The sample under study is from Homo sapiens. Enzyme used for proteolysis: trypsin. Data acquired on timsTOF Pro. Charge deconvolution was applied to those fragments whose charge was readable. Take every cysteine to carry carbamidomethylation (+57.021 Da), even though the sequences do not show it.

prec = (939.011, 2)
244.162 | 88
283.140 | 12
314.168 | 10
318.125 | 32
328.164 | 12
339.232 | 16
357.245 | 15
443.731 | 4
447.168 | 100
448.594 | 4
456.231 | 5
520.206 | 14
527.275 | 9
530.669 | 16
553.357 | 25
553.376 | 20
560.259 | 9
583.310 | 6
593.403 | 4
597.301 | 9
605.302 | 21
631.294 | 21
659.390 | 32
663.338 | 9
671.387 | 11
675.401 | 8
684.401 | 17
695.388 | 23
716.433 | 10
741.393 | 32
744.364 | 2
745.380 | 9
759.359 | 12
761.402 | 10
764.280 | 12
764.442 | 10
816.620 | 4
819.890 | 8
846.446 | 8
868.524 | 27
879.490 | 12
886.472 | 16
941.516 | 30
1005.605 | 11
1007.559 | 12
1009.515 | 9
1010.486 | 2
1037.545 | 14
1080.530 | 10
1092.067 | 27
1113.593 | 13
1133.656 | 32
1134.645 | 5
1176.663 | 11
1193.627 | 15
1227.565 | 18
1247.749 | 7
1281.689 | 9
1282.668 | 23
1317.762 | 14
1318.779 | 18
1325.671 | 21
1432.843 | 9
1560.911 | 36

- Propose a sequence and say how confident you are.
  MWEIAIQHALMPVIPK - very high

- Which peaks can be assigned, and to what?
  y2 at 244.162, y3 at 357.245, y5 at 553.376, y6 at 684.401, y8 at 868.524, y9 at 1005.605, y10 at 1133.656, y12 at 1317.762, y12^2 at 659.390, b2 at 318.125, b3 at 447.168, b4 at 560.259, b5 at 631.294, b6 at 744.364, b9 at 1080.530, b10 at 1193.627, b10^2 at 597.301, int. EIA at 314.168

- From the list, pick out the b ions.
  b2, b3, b4, b5, b6, b9 and b10.